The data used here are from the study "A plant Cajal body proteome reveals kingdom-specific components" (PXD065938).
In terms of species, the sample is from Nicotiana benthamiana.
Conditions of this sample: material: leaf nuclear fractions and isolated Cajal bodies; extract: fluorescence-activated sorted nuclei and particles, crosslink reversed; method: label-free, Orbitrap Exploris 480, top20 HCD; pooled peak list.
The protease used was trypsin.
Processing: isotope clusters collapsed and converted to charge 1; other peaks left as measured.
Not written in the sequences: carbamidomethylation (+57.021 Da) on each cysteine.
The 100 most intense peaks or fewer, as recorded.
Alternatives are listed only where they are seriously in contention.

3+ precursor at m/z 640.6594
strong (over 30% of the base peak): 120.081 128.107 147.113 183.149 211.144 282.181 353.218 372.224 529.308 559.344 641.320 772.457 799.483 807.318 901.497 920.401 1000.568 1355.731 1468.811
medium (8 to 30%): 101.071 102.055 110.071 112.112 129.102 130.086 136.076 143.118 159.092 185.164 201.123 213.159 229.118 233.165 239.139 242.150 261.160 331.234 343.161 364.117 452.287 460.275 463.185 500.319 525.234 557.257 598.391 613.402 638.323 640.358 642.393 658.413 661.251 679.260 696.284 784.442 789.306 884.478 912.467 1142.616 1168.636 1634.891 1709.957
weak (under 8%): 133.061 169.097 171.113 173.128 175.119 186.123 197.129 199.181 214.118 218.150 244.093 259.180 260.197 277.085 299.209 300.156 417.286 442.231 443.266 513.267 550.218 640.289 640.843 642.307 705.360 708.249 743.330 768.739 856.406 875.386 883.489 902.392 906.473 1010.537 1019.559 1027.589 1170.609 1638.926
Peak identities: 147.11 y1, 260.20 y2, 331.23 y3, 460.28 y4, 559.34 y5, 658.41 y6, 772.46 y7, 901.50 y8, 1000.57 y9, 463.19 b4, 550.22 b5, 679.26 b6, 807.32 b7, 920.40 b8, 129.10 y1-18, 130.09 y1-17, 883.49 y8-18, 884.48 y8-17, 169.10 b2-18, 661.25 b6-18, 789.31 b7-18, 856.41 b8-64, 902.39 b8-18, 300.16 internal VEA, 343.16 internal VEN, 364.12 internal SM[+15.9949]E, 442.23 internal VENV, 101.07 Imm-Q, 102.06 Imm-E
Candidates, best first:
1. VSM[+15.9949]ESEQIVENVVEAIK (prob. 99%)
Mods: oxidation on M3
Chemical formula: C81H138N20O31S
Calculated mass: 1918.9558 Da
Precursor error: +0.3 ppm
Explained intensity: 38%
Cleavages seen: 13 of 16
Protein match: Ribosome biogenesis protein C8F11.04 (LOC104221203, A0A1U7VRJ3)
Stretches of unproven order: V1-E4